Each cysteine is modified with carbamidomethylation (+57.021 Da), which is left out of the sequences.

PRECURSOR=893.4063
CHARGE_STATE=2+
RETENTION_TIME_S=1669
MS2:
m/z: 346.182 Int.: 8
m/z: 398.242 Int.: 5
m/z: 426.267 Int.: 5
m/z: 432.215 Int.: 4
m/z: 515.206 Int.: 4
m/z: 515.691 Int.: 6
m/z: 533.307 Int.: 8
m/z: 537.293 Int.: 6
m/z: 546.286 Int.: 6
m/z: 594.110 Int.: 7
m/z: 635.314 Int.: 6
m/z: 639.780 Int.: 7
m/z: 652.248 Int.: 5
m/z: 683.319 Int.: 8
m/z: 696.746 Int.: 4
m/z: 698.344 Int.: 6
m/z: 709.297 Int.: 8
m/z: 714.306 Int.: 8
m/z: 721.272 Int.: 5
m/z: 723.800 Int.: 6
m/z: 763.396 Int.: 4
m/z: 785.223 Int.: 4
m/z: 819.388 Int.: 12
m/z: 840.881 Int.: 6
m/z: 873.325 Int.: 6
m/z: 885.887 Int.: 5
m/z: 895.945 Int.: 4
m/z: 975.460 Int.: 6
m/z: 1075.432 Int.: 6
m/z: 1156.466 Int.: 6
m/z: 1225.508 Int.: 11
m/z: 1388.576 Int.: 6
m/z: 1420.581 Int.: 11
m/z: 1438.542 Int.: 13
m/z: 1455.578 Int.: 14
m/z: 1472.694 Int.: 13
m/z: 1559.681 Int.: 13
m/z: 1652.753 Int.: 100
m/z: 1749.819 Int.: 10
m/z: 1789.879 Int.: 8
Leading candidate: NILGYADANSTEM[+15.9949]NEK
P(correct): 0.60
Next best: another sequence or form 0.40
Neutral mass: 1784.798 Da
Labelled peaks: 1225.508 y11, 1388.576 y12, 398.242 b4

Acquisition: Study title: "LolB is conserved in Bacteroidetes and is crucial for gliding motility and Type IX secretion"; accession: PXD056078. Biological source: Flavobacterium johnsoniae. Membranes pelleted by ultracentrifugation, inner membrane solubilized with N-lauroylsarcosine; FASP trypsin digestion; nanoElute2 60 min gradient, C18 25 cm column; timsTOF Pro PASEF; PEAKS label-free quantification. Digest: trypsin. MS used: timsTOF Pro.